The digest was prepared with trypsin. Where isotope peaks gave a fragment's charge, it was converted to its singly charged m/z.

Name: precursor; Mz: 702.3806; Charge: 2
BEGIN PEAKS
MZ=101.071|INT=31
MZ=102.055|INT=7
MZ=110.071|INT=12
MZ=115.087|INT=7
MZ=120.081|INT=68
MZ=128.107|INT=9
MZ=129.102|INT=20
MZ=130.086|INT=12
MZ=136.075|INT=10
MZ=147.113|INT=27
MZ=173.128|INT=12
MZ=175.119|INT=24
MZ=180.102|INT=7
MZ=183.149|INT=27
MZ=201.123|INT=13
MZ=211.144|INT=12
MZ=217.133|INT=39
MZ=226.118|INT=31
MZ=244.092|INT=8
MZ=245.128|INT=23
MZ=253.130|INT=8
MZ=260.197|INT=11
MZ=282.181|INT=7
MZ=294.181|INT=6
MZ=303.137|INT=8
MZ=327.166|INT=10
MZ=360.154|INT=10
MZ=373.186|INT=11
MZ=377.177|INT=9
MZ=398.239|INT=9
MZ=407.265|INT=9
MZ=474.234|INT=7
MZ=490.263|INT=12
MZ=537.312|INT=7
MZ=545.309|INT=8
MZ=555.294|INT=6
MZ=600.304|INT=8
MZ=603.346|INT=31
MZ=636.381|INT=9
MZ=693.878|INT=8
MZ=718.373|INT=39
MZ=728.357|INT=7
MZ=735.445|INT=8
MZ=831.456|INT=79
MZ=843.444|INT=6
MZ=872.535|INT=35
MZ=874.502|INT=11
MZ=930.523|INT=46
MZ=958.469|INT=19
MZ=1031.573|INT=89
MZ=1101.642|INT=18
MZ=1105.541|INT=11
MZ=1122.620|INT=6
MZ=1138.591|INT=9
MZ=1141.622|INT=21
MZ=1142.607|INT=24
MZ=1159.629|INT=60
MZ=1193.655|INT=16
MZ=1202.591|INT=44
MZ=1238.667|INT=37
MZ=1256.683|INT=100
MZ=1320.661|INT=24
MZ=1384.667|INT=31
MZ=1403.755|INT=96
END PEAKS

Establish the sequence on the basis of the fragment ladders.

From precursor m/z 702.3806 and charge 2+, the neutral mass comes to 1402.747 Da.

y fragments, read from the C-terminus, starting with one water and one proton (19.018):
y1 175.119: +156.101 = R
y3 377.177: +202.058 = possibly A + M, or D + S (order not shown)
y4 490.263: +113.086 = L/I
y5 603.346: +113.083 = L/I
y6 718.373: +115.027 = D
y7 831.456: +113.083 = L/I
y8 930.523: +99.067 = V
y9 1031.573: +101.050 = T
y10 1159.629: +128.056 = Q
y11 1256.683: +97.054 = P
From the last y ion to the whole peptide (MH+): 147.07 = F

The b ions, taken from the N-terminus, build up from a proton (1.007):
b2 245.128: +244.121 = possibly F + P, or L/I + M (order not shown)
b3 373.186: +128.058 = Q
b4 474.234: +101.048 = T

So far the sequence reads FPQTVLDLL[gap 202.058]R, with masses in place of the unread parts. L stands for leucine or isoleucine, which have the same mass.

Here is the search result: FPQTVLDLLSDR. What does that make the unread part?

202.058: SD, 202.059 by calculation
The peptide's calculated mass is 1402.746 Da.

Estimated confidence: very high
Matched peaks: 175.119: y1 | 377.177: y3 | 490.263: y4 | 603.346: y5 | 718.373: y6 | 831.456: y7 | 930.523: y8 | 1031.573: y9 | 1159.629: y10 | 1256.683: y11 | 245.128: b2 | 373.186: b3 | 474.234: b4 | 360.154: y3-NH3 | 1141.622: y10-H2O | 1142.607: y10-NH3 | 1238.667: y11-H2O | 555.294: b5-H2O | 217.133: a2 | 1403.755: precursor | 173.128: TV-CO internal | 201.123: TV internal | 226.118: PQ internal | 327.166: PQT internal | 101.071: imm(Q) | 120.081: imm(F)